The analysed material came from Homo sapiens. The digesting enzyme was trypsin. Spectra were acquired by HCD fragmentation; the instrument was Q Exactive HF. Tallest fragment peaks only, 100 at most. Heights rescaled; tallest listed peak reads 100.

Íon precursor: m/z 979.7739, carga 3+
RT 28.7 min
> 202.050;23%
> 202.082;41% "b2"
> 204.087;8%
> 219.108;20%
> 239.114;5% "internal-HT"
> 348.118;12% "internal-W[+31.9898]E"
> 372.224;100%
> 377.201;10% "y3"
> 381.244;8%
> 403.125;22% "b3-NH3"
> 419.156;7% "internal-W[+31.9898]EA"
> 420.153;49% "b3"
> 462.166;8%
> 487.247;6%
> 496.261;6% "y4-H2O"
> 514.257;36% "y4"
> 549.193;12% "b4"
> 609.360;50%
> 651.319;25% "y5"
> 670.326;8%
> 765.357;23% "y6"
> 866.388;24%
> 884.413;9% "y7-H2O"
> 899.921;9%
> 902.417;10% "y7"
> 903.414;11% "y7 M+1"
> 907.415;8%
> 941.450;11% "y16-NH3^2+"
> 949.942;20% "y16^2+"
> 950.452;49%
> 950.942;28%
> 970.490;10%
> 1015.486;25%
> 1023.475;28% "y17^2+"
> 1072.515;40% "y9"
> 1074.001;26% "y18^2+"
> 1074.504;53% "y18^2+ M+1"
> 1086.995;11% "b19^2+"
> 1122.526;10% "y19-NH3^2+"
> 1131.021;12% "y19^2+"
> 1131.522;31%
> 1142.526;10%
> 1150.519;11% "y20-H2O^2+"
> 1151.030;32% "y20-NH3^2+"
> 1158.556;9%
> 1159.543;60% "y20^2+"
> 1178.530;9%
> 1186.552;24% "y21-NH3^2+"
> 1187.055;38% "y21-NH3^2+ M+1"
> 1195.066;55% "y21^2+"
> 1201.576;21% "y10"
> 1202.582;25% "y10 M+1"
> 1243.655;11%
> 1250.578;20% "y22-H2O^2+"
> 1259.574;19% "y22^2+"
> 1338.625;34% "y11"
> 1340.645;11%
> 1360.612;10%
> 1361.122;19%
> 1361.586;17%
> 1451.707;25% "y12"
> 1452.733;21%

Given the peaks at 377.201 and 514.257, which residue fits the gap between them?
Measured gap 137.056 versus residue mass 137.059: a match to histidine (H).

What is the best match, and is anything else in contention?
#1 SNW[+31.9898]EAGNTFTC[+57.0215]SVLHEGLHNHHTEK (good)

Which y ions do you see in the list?
y3, y4, y5, y6, y7, y9, y10, y11, y12, y16, y17, y18, y19, y20, y21 and y22.